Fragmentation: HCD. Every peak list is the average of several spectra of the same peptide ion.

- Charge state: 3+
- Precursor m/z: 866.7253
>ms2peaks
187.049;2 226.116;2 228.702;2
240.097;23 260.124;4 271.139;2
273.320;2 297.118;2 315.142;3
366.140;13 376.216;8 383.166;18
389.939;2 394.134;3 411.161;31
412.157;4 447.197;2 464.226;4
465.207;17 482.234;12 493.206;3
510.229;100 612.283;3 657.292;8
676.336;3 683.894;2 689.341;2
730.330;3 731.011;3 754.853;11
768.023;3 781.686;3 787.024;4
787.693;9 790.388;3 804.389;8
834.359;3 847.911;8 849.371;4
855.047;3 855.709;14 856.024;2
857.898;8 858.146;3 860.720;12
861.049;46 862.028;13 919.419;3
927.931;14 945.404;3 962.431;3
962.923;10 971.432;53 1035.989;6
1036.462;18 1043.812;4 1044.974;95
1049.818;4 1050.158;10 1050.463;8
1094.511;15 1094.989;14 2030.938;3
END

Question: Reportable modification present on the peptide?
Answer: Yes, the peptide carries cyclisation to pyroglutamate on Q1 and carbamidomethylation on C8.

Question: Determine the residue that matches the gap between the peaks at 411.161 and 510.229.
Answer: Delta = 99.068; match: valine (V) (residue mass 99.068).

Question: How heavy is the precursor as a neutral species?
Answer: Evaluating 3 × (m/z − 1.00728) gives 2597.154 Da.

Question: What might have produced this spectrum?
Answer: {"Q[-17.0265]QGNVFSC[+57.0215]SVMHEALHNHYTQK": "high, 99%"}

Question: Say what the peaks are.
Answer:
y3 +TQK	376.216
y5 +HY	676.336
y6 +N	790.388
y7^2+ +H	464.226
y11^2+	689.341
y12^2+ +M	754.853
y13^2+ +V	804.389
y14^2+ +S	847.911
y15^2+ +C[+57.0215]	927.931
y16^2+ +S	971.432
y17^2+ +F	1044.974
y18^2+ +V	1094.511
y19^3+ +N	768.023
y20^3+ +G	787.024
b2 +Q[-17.0265]Q	240.097
b3 +G	297.118
b4 +N	411.161
b5 +V	510.229
b6 +F	657.292
y10-17^2+	612.283
y15-17^2+	919.419
y16-18^2+	962.431
y16-17^2+	962.923
y17-18^2+	1035.989
y17-17^2+	1036.462
b4-17	394.134
b5-17	493.206
a4	383.166
a5	482.234
prec-18^3+	860.720
prec-17^3+	861.049
int(GNV)	271.139